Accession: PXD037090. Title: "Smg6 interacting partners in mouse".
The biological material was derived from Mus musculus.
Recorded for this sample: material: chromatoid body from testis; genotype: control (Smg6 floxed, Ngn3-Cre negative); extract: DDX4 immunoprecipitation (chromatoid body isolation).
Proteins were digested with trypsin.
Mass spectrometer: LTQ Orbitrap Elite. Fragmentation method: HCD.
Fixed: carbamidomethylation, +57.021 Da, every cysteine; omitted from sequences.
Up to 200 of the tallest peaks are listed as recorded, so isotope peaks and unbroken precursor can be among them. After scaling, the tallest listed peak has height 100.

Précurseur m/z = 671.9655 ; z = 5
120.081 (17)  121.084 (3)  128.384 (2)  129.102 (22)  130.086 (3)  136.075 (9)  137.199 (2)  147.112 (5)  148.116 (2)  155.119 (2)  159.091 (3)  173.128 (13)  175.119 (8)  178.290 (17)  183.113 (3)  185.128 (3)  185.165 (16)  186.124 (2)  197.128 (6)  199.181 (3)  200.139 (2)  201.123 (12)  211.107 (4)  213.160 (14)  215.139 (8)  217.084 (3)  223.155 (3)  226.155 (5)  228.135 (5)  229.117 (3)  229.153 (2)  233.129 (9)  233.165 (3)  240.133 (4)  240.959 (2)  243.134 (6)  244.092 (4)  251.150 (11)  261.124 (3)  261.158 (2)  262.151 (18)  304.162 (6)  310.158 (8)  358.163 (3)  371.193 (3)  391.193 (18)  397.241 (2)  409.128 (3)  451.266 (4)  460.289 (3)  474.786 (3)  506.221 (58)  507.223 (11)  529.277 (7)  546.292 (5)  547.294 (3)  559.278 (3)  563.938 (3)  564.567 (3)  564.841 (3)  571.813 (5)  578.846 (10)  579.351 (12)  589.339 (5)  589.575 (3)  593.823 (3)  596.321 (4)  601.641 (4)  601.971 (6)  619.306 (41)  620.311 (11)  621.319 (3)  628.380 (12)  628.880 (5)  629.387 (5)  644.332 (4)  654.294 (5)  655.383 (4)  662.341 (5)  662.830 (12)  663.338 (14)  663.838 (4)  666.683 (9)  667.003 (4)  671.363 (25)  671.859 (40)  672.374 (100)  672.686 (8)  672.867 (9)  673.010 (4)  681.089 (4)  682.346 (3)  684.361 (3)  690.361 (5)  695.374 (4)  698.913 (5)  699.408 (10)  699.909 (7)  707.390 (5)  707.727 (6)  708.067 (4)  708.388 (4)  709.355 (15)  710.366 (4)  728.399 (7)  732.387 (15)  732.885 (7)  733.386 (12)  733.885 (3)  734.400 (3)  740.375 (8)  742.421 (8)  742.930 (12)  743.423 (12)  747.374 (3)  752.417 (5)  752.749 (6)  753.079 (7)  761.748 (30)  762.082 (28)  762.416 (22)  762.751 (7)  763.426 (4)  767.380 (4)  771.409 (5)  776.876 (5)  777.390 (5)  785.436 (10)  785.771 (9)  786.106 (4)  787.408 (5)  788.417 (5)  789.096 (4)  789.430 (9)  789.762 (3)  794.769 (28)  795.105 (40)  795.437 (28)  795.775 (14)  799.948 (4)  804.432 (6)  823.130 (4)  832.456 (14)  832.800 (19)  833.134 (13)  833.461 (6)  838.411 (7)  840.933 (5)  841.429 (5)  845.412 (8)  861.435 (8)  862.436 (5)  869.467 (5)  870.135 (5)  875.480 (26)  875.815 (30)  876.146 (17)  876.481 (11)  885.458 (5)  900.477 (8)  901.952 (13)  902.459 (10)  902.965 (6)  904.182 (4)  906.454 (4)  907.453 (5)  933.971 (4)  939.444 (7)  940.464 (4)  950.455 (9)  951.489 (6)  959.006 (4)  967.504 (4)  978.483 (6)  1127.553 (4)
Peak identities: 506.221 -> y4+, 619.306 -> y5+, 795.105 -> b20+++ isotope, 875.815 -> b22+++ isotope, 761.748 -> b19+++, 762.082 -> b19+++ isotope, 795.437 -> b20+++ 2nd isotope, 794.769 -> b20+++, 875.480 -> b22+++, 762.416 -> b19+++ 2nd isotope, 391.193 -> y3+, 262.151 -> y2+, 876.146 -> b22+++ 2nd isotope, 185.165 -> VL-CO internal, 732.387 -> y6+, 213.160 -> VL internal, 795.775 -> b20+++ 3rd isotope, 173.128 -> a2+, 579.351 -> b10++ isotope, 733.386 -> y6+ isotope, 628.380 -> b11++, 201.123 -> b2+, 620.311 -> y5+ isotope, 876.481 -> b22+++ 3rd isotope, 507.223 -> y4+ isotope, 251.150 -> LH internal, 578.846 -> b10++, 136.075 -> imm. Y, 861.435 -> y7+, 175.119 -> y1+, 215.139 -> EL-CO internal, 310.158 -> y5++, 762.751 -> b19+++ 3rd isotope, 707.727 -> b18+++ isotope, 243.134 -> EL internal, 628.880 -> b11++ isotope, 629.387 -> b11++ 2nd isotope, 707.390 -> b18+++, 862.436 -> y7+ isotope, 451.266 -> b4+, 708.067 -> b18+++ 2nd isotope, 244.092 -> QD internal, 183.113 -> b2-H2O+, 229.117 -> LD internal, 621.319 -> y5+ 2nd isotope, 217.084 -> ES internal, 223.155 -> LH-CO internal, 358.163 -> LDE internal
Sequence: TVLHKELVVHVLDKQDHQYVIEILDESR
Reliability: 99%
Monoisotopic mass: 3354.7936 Da | Precursor mass error: -0.7 ppm | Intensity explained: 43% | Cleavages seen: 14 of 27 | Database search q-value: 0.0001 | Source protein: Tudor domain-containing protein 6 (Tdrd6, P61407) | Precursor neutral mass: 3354.791 Da | Residues whose order the peaks leave open: T1-V2, L3-H4, K5-H10, L12-Q18